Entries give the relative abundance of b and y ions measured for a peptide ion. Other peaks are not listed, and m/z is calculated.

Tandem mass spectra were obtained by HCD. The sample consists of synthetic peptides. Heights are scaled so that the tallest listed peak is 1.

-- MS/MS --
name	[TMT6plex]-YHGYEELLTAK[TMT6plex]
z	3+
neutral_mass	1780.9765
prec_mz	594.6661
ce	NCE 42
mz=265.650 | RelativeIntensity=0.49 | label=b2++; mz=294.161 | RelativeIntensity=0.69 | label=b3++; mz=375.692 | RelativeIntensity=0.42 | label=b4++; mz=376.276 | RelativeIntensity=0.62 | label=y1+
mz=393.234 | RelativeIntensity=0.31 | label=b1+; mz=440.214 | RelativeIntensity=0.96 | label=b5++; mz=447.313 | RelativeIntensity=0.71 | label=y2+; mz=504.735 | RelativeIntensity=0.72 | label=b6++
mz=530.292 | RelativeIntensity=0.35 | label=b2+; mz=548.361 | RelativeIntensity=1.00 | label=y3+; mz=561.277 | RelativeIntensity=0.05 | label=b7++; mz=587.314 | RelativeIntensity=0.70 | label=b3+
mz=661.445 | RelativeIntensity=0.32 | label=y4+; mz=750.377 | RelativeIntensity=0.18 | label=b4+; mz=774.529 | RelativeIntensity=0.05 | label=y5+; mz=879.420 | RelativeIntensity=0.17 | label=b5+
mz=903.571 | RelativeIntensity=0.01 | label=y6+; mz=1008.462 | RelativeIntensity=0.18 | label=b6+; mz=1121.547 | RelativeIntensity=0.02 | label=b7+

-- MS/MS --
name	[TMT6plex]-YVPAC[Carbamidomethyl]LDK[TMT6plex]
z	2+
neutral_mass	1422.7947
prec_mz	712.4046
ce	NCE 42
mz=376.276 | RelativeIntensity=0.47 | label=y1+; mz=393.234 | RelativeIntensity=1.00 | label=b1+; mz=491.303 | RelativeIntensity=0.12 | label=y2+; mz=492.302 | RelativeIntensity=0.32 | label=b2+
mz=589.355 | RelativeIntensity=0.01 | label=b3+; mz=604.387 | RelativeIntensity=0.06 | label=y3+; mz=660.392 | RelativeIntensity=0.02 | label=b4+; mz=764.417 | RelativeIntensity=0.06 | label=y4+
mz=820.422 | RelativeIntensity=0.01 | label=b5+; mz=835.455 | RelativeIntensity=0.03 | label=y5+; mz=932.507 | RelativeIntensity=0.16 | label=y6+; mz=933.507 | RelativeIntensity=0.11 | label=b6+
mz=1031.576 | RelativeIntensity=0.02 | label=y7+; mz=1048.533 | RelativeIntensity=0.01 | label=b7+

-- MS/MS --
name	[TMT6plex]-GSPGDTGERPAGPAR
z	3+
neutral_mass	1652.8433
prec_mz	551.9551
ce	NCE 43
mz=175.119 | RelativeIntensity=0.55 | label=y1+; mz=284.664 | RelativeIntensity=0.10 | label=y6++; mz=287.192 | RelativeIntensity=0.12 | label=b1+; mz=343.209 | RelativeIntensity=0.04 | label=y3+
mz=362.714 | RelativeIntensity=0.18 | label=y7++; mz=374.224 | RelativeIntensity=0.43 | label=b2+; mz=400.230 | RelativeIntensity=0.19 | label=y4+; mz=455.746 | RelativeIntensity=0.04 | label=y9++
mz=471.276 | RelativeIntensity=0.14 | label=b3+; mz=506.270 | RelativeIntensity=1.00 | label=y10++; mz=528.298 | RelativeIntensity=0.18 | label=b4+; mz=543.773 | RelativeIntensity=0.10 | label=b9++
mz=568.320 | RelativeIntensity=0.87 | label=y6+; mz=592.299 | RelativeIntensity=0.03 | label=b10++; mz=640.821 | RelativeIntensity=0.12 | label=y13++; mz=643.325 | RelativeIntensity=0.82 | label=b5+
mz=656.328 | RelativeIntensity=0.27 | label=b12++; mz=684.337 | RelativeIntensity=0.05 | label=y14++; mz=704.855 | RelativeIntensity=0.05 | label=b13++; mz=740.373 | RelativeIntensity=0.09 | label=b14++
mz=744.373 | RelativeIntensity=0.05 | label=b6+; mz=801.394 | RelativeIntensity=0.09 | label=b7+; mz=930.437 | RelativeIntensity=0.07 | label=b8+

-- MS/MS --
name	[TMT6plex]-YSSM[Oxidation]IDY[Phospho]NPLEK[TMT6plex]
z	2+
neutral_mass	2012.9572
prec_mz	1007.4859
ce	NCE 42
mz=376.276 | RelativeIntensity=1.00 | label=y1+; mz=393.234 | RelativeIntensity=0.67 | label=b1+; mz=480.266 | RelativeIntensity=0.41 | label=b2+; mz=505.318 | RelativeIntensity=0.56 | label=y2+
mz=567.298 | RelativeIntensity=0.48 | label=b3+; mz=618.402 | RelativeIntensity=0.09 | label=y3+; mz=714.333 | RelativeIntensity=0.10 | label=b4+; mz=715.455 | RelativeIntensity=0.81 | label=y4+
mz=827.417 | RelativeIntensity=0.01 | label=b5+; mz=829.498 | RelativeIntensity=0.11 | label=y5+; mz=942.444 | RelativeIntensity=0.04 | label=b6+; mz=1072.528 | RelativeIntensity=0.07 | label=y6+
mz=1187.555 | RelativeIntensity=0.03 | label=y7+; mz=1299.517 | RelativeIntensity=0.01 | label=b8+; mz=1300.639 | RelativeIntensity=0.02 | label=y8+

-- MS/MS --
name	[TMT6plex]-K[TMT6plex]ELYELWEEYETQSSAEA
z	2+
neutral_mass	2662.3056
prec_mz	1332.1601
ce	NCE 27
mz=219.098 | RelativeIntensity=0.04 | label=y2+; mz=464.199 | RelativeIntensity=0.07 | label=y5+; mz=592.257 | RelativeIntensity=0.10 | label=y6+; mz=693.305 | RelativeIntensity=0.15 | label=y7+
mz=716.471 | RelativeIntensity=0.06 | label=b2+; mz=829.555 | RelativeIntensity=0.09 | label=b3+; mz=839.958 | RelativeIntensity=0.37 | label=b9++; mz=921.490 | RelativeIntensity=0.28 | label=b10++
mz=985.411 | RelativeIntensity=0.06 | label=y9+; mz=986.011 | RelativeIntensity=0.68 | label=b11++; mz=992.618 | RelativeIntensity=0.13 | label=b4+; mz=1036.535 | RelativeIntensity=0.47 | label=b12++
mz=1100.564 | RelativeIntensity=0.67 | label=b13++; mz=1121.661 | RelativeIntensity=0.22 | label=b5+; mz=1144.080 | RelativeIntensity=0.69 | label=b14++; mz=1187.596 | RelativeIntensity=0.25 | label=b15++
mz=1223.115 | RelativeIntensity=0.34 | label=b16++; mz=1234.745 | RelativeIntensity=0.25 | label=b6+; mz=1287.636 | RelativeIntensity=1.00 | label=b17++; mz=1420.824 | RelativeIntensity=0.13 | label=b7+
mz=1549.867 | RelativeIntensity=0.10 | label=b8+; mz=1678.909 | RelativeIntensity=0.08 | label=b9+

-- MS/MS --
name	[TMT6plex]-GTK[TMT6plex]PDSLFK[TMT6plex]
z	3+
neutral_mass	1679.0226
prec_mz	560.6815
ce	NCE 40
mz=287.192 | RelativeIntensity=0.08 | label=b1+; mz=373.252 | RelativeIntensity=0.15 | label=b3++; mz=376.276 | RelativeIntensity=0.44 | label=y1+; mz=388.239 | RelativeIntensity=0.09 | label=b2+
mz=421.779 | RelativeIntensity=0.01 | label=b4++; mz=479.292 | RelativeIntensity=1.00 | label=b5++; mz=522.808 | RelativeIntensity=0.15 | label=b6++; mz=523.344 | RelativeIntensity=0.27 | label=y2+
mz=579.350 | RelativeIntensity=0.12 | label=b7++; mz=636.428 | RelativeIntensity=0.10 | label=y3+; mz=646.903 | RelativeIntensity=0.05 | label=y7++; mz=652.884 | RelativeIntensity=0.06 | label=b8++
mz=697.426 | RelativeIntensity=0.04 | label=y8++; mz=723.460 | RelativeIntensity=0.58 | label=y4+; mz=745.497 | RelativeIntensity=0.06 | label=b3+; mz=838.487 | RelativeIntensity=0.07 | label=y5+
mz=935.540 | RelativeIntensity=0.40 | label=y6+; mz=957.577 | RelativeIntensity=0.08 | label=b5+; mz=1044.609 | RelativeIntensity=0.03 | label=b6+; mz=1157.693 | RelativeIntensity=0.03 | label=b7+

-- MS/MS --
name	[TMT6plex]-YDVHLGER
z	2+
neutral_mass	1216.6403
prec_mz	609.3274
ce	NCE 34
mz=175.119 | RelativeIntensity=0.69 | label=y1+; mz=361.183 | RelativeIntensity=0.12 | label=y3+; mz=372.698 | RelativeIntensity=0.40 | label=b4++; mz=393.234 | RelativeIntensity=0.15 | label=b1+
mz=429.240 | RelativeIntensity=0.06 | label=b5++; mz=457.750 | RelativeIntensity=0.06 | label=b6++; mz=474.267 | RelativeIntensity=0.14 | label=y4+; mz=508.260 | RelativeIntensity=1.00 | label=b2+
mz=522.272 | RelativeIntensity=0.19 | label=b7++; mz=607.329 | RelativeIntensity=0.36 | label=b3+; mz=611.326 | RelativeIntensity=0.11 | label=y5+; mz=710.394 | RelativeIntensity=0.84 | label=y6+
mz=744.388 | RelativeIntensity=0.41 | label=b4+; mz=825.421 | RelativeIntensity=0.22 | label=y7+; mz=857.472 | RelativeIntensity=0.16 | label=b5+; mz=914.493 | RelativeIntensity=0.06 | label=b6+
mz=1043.536 | RelativeIntensity=0.31 | label=b7+

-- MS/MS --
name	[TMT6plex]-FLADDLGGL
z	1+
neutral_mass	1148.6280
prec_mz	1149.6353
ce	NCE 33
mz=377.239 | RelativeIntensity=0.46 | label=b1+; mz=490.323 | RelativeIntensity=0.40 | label=b2+; mz=561.360 | RelativeIntensity=0.24 | label=b3+; mz=676.387 | RelativeIntensity=0.46 | label=b4+
mz=773.404 | RelativeIntensity=0.02 | label=y8+; mz=791.414 | RelativeIntensity=1.00 | label=b5+; mz=904.498 | RelativeIntensity=0.23 | label=b6+; mz=961.519 | RelativeIntensity=0.16 | label=b7+
mz=1018.541 | RelativeIntensity=0.11 | label=b8+

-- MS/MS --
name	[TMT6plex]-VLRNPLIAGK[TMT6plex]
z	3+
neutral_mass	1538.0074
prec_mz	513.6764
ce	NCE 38
mz=252.671 | RelativeIntensity=0.01 | label=y3++; mz=299.716 | RelativeIntensity=0.50 | label=b3++; mz=309.213 | RelativeIntensity=0.01 | label=y4++; mz=329.239 | RelativeIntensity=0.12 | label=b1+
mz=356.737 | RelativeIntensity=0.45 | label=b4++; mz=376.276 | RelativeIntensity=0.12 | label=y1+; mz=405.263 | RelativeIntensity=0.15 | label=b5++; mz=414.281 | RelativeIntensity=0.02 | label=y6++
mz=433.297 | RelativeIntensity=0.49 | label=y2+; mz=442.323 | RelativeIntensity=0.10 | label=b2+; mz=461.805 | RelativeIntensity=0.40 | label=b6++; mz=504.334 | RelativeIntensity=1.00 | label=y3+
mz=518.347 | RelativeIntensity=0.22 | label=b7++; mz=549.353 | RelativeIntensity=0.02 | label=y8++; mz=553.866 | RelativeIntensity=0.09 | label=b8++; mz=582.377 | RelativeIntensity=0.04 | label=b9++
mz=598.424 | RelativeIntensity=0.03 | label=b3+; mz=605.895 | RelativeIntensity=0.07 | label=y9++; mz=617.418 | RelativeIntensity=0.41 | label=y4+; mz=712.467 | RelativeIntensity=0.02 | label=b4+
mz=730.502 | RelativeIntensity=0.04 | label=y5+; mz=809.519 | RelativeIntensity=0.01 | label=b5+; mz=827.555 | RelativeIntensity=0.15 | label=y6+; mz=922.604 | RelativeIntensity=0.04 | label=b6+
mz=941.598 | RelativeIntensity=0.03 | label=y7+; mz=1035.688 | RelativeIntensity=0.02 | label=b7+; mz=1106.725 | RelativeIntensity=0.02 | label=b8+; mz=1163.746 | RelativeIntensity=0.01 | label=b9+

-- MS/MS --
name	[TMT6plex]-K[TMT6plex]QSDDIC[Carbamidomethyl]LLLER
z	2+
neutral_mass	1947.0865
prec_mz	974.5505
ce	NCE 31
mz=175.119 | RelativeIntensity=0.55 | label=y1+; mz=304.162 | RelativeIntensity=0.06 | label=y2+; mz=417.246 | RelativeIntensity=0.09 | label=y3+; mz=530.330 | RelativeIntensity=0.06 | label=y4+
mz=573.332 | RelativeIntensity=0.04 | label=b6++; mz=587.428 | RelativeIntensity=0.30 | label=b1+; mz=643.414 | RelativeIntensity=0.06 | label=y5+; mz=653.347 | RelativeIntensity=0.26 | label=b7++
mz=709.889 | RelativeIntensity=0.39 | label=b8++; mz=715.487 | RelativeIntensity=0.12 | label=b2+; mz=766.431 | RelativeIntensity=0.53 | label=b9++; mz=802.519 | RelativeIntensity=0.04 | label=b3+
mz=803.444 | RelativeIntensity=0.07 | label=y6+; mz=822.973 | RelativeIntensity=0.21 | label=b10++; mz=887.495 | RelativeIntensity=0.24 | label=b11++; mz=916.528 | RelativeIntensity=0.96 | label=y7+
mz=917.546 | RelativeIntensity=0.78 | label=b4+; mz=1031.555 | RelativeIntensity=0.65 | label=y8+; mz=1032.573 | RelativeIntensity=1.00 | label=b5+; mz=1145.657 | RelativeIntensity=0.07 | label=b6+
mz=1233.614 | RelativeIntensity=0.16 | label=y10+; mz=1305.687 | RelativeIntensity=0.06 | label=b7+; mz=1361.673 | RelativeIntensity=0.20 | label=y11+; mz=1418.771 | RelativeIntensity=0.09 | label=b8+
mz=1531.855 | RelativeIntensity=0.09 | label=b9+; mz=1644.939 | RelativeIntensity=0.06 | label=b10+; mz=1773.982 | RelativeIntensity=0.20 | label=b11+